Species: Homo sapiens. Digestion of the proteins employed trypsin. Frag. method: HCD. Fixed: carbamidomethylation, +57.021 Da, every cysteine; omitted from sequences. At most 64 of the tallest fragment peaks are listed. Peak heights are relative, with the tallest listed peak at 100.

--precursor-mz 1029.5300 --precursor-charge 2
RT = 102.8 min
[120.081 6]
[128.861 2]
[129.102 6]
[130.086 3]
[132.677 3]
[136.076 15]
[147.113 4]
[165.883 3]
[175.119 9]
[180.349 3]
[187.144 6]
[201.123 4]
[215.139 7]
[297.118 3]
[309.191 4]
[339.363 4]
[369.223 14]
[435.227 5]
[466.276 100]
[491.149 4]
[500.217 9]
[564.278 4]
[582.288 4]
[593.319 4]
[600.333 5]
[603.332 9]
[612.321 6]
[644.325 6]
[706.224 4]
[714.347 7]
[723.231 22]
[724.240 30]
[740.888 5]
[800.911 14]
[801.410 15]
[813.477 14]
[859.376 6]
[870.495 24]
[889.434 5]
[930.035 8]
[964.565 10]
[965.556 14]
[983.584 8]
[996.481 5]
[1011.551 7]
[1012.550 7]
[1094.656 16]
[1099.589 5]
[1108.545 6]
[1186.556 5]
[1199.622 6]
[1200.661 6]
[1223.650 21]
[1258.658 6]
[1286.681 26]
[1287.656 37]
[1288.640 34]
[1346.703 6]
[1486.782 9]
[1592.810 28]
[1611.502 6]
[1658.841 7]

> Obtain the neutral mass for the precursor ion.
Using (m/z − 1.00728) × 2, the mass is 2057.045 Da.

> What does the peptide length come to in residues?
20 residues long.

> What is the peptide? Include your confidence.
1. LASQGDSISSQ(deam)LGPIHPPPR, very high, 99%

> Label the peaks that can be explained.
m/z 466.276: y4
m/z 1592.810: b16
m/z 1286.681: y12
m/z 870.495: y8
m/z 801.410: y15++
m/z 369.223: y3
m/z 813.477: y7
m/z 175.119: y1
m/z 1486.782: y14
m/z 603.332: y5
m/z 983.584: y9
m/z 1658.841: y16
m/z 600.333: y11++

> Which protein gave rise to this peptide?
Far upstream element-binding protein 2 (KHSRP, Q92945), residues 123 to 142.

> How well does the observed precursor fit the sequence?
Theory gives m/z 1029.5344; the error is then -4.2 ppm.